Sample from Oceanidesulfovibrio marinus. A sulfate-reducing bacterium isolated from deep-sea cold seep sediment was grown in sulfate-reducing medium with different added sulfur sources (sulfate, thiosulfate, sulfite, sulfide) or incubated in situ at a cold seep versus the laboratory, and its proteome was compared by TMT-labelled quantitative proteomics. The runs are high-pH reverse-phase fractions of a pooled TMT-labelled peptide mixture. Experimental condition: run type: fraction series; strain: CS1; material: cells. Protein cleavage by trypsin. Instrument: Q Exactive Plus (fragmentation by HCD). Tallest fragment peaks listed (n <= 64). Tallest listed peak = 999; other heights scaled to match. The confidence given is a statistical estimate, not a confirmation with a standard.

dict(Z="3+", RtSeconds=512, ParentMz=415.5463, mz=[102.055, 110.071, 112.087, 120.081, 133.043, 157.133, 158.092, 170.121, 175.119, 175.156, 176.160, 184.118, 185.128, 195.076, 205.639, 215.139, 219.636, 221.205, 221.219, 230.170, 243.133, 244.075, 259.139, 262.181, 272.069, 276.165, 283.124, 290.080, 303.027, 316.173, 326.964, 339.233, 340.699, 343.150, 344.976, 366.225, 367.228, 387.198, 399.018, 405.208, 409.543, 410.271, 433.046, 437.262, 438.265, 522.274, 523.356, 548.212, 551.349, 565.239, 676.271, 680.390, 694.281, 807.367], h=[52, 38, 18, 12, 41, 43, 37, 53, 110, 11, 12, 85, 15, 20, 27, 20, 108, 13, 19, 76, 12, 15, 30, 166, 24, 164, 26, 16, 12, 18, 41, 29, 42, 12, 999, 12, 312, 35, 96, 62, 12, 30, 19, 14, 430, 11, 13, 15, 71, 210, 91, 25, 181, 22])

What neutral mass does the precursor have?
(m/z − 1.00728) × 3 = 1243.617 Da.

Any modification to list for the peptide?
Yes. Modification entry: a TMT 6/10/11-plex tag on the N-terminus and carbamidomethylation on C5.

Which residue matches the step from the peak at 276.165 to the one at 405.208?
The residue mass of glutamate (E) is 129.043, which matches the gap of 129.043.

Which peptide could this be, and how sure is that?
(tmt)-HALEC(cam)ETR
Estimated confidence: firm, 99%

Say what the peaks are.
102.055 immonium E, 110.071 immonium H, 112.087 immonium R-NH3, 133.043 immonium C(cam), 157.133 int. AL-CO, 158.092 y1-NH3, 175.119 y1, 184.118 b1(2+), 185.128 int. AL, 215.139 int. LE-CO, 219.636 b2(2+), 230.170 intact tag, 243.133 int. LE, 259.139 y2-NH3, 272.069 int. EC(cam)-H2O, 276.165 y2, 283.124 y4(2+), 290.080 int. EC(cam), 339.233 a1, 340.699 b4(2+), 367.228 b1, 387.198 y3-H2O, 405.208 y3, 409.543 prec-H2O(3+), 410.271 a2, 438.265 b2, 523.356 a3, 548.212 y4-NH3, 551.349 b3, 565.239 y4, 676.271 y5-H2O, 680.390 b4, 694.281 y5, 807.367 y6